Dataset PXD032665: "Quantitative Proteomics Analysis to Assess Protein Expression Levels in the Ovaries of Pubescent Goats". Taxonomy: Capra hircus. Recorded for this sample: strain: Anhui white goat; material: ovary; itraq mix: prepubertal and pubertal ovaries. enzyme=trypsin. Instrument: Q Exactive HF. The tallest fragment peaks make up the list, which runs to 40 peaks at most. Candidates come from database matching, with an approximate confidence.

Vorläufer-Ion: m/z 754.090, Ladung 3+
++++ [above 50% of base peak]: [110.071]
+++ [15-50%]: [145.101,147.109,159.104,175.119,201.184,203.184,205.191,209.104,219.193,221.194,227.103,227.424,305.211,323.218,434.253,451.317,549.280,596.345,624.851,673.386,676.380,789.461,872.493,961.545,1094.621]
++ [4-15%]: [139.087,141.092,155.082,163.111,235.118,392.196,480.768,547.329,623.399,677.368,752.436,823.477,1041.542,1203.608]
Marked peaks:
110.071  H immonium
434.253  b1
676.380  b3
451.317  y1
961.545  b6
305.211  cleaved tag
789.461  b4
872.493  b5-H2O
752.436  y4
677.368  y10-NH3^2+
823.477  y5
480.768  y6^2+
547.329  b2
623.399  y3
Best candidate: (+304.21)-ELELTAPELHAEATK(+304.21) (prob. 99%)
Mods: an iTRAQ 8-plex tag on the N-terminus and an iTRAQ 8-plex tag on K15
Molecular formula: C86[13C]14H166N24[15N]2O32
Calculated mass: 2259.2572 Da
Share of listed intensity explained: 39%
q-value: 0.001
Precursor neutral mass: 2259.248 Da
Order taken from the database: T5-A6, P7-L9, A13-T14